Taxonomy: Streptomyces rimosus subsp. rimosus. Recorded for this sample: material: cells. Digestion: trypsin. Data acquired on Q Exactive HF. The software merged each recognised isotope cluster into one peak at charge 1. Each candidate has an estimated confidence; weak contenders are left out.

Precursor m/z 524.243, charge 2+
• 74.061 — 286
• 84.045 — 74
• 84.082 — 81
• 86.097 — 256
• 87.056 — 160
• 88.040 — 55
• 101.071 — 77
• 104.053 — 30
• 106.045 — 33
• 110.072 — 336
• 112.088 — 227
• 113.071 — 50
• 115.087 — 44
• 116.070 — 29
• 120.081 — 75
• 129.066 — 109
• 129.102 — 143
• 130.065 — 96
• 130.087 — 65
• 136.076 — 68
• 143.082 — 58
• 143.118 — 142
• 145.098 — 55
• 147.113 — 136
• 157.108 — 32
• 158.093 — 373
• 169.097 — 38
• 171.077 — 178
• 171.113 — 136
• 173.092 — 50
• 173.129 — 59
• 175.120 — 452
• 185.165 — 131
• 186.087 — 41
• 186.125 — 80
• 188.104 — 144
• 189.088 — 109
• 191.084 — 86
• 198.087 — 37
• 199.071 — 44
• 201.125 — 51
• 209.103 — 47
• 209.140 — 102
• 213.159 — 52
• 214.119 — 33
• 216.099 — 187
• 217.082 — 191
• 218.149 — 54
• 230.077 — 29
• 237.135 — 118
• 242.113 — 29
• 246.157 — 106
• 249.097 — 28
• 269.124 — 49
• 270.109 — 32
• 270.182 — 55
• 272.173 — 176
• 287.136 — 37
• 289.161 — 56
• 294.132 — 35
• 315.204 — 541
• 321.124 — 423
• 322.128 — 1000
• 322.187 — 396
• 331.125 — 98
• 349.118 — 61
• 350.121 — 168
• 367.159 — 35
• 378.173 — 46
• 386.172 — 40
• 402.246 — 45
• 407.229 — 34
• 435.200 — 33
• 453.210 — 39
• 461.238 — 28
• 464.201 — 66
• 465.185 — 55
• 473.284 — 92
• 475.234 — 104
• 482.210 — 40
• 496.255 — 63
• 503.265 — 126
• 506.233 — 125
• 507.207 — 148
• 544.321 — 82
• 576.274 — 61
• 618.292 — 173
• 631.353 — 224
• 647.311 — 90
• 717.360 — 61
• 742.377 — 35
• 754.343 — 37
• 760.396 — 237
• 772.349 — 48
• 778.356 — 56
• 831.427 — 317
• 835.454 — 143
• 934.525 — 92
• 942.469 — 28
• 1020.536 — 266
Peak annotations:
y1: 147.113
y2: 218.149
y3: 315.204
y5: 503.265
y6: 618.292
y7: 717.360
b2: 217.082
b3: 331.125
y1-H2O: 129.102
y1-NH3: 130.087
y2-NH3: 201.125
b2-H2O: 199.071
a1: 74.061
a2: 189.088
Imm-K-NH3: 84.082
Imm-N: 87.056
Imm-D: 88.040
Imm-M: 104.053
Sequence: TDNVDGMPAK
Posterior probability: 99%
Theoretical neutral mass: 1046.4703 Da; Cleavages seen: 7 of 9; Source protein: Inosine-5'-monophosphate dehydrogenase (guaB2, A0ABY3Z4R1); Taxon: Streptomyces rimosus; Measured neutral mass: 1046.471 Da; Stretches of unproven order: T1-D2, G6-M7